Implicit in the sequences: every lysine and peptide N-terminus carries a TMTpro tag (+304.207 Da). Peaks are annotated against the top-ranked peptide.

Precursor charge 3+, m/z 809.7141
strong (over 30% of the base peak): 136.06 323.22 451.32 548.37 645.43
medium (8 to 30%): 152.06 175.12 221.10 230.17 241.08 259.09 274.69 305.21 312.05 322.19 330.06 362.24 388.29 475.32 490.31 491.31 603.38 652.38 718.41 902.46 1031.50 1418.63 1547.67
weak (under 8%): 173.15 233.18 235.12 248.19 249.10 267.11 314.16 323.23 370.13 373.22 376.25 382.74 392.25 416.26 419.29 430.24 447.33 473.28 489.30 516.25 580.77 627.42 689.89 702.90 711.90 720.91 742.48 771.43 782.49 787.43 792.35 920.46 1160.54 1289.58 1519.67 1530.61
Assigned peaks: y1 +K at 451.32, y2 +P at 548.37, y2²⁺ at 274.69, y3 +P at 645.43, y3²⁺ at 323.22, y4 +H at 782.49, b1 +G at 362.24, b2 +L at 475.32, b3 +Q at 603.38, b4 +D at 718.41, y3-H2O at 627.42, b5-H3PO4 at 787.43, b6-H3PO4 at 902.46, b7-H3PO4 at 1031.50, b8-H3PO4 at 1160.54, b9-H3PO4 at 1289.58, b10-H3PO4 at 1418.63, b11-H3PO4 at 1547.67, a2 at 447.33, HP internal at 235.12, EE-H2O internal at 241.08, EH-H2O internal at 249.10, EE internal at 259.09, EH internal at 267.11, tag ion at 305.21
Candidate peptides: {"GLQDS[+79.9663]DEEEEEHPPK": "secure, 99%"}
Modifications: phosphorylation on S5 | Chemical formula: C87[13C]14H158N21[15N]4O41P | Calculated monoisotopic mass: 2426.1136 Da | Cleavages seen: 8 of 14 | Protein match: Nuclear pore complex protein Nup98-Nup96 (Nup98, Q6PFD9) | Protein's organism: Mus musculus | Neutral mass: 2426.120 Da | Order not fixed by the main ion series: S5-E11

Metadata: Sample origin: Mus musculus. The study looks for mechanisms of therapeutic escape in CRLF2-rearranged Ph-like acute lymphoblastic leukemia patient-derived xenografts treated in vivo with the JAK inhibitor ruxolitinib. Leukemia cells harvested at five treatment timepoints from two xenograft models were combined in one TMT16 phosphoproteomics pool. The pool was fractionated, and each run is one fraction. Peptides were produced with trypsin as the protease. Instrument: Q Exactive HF, HCD.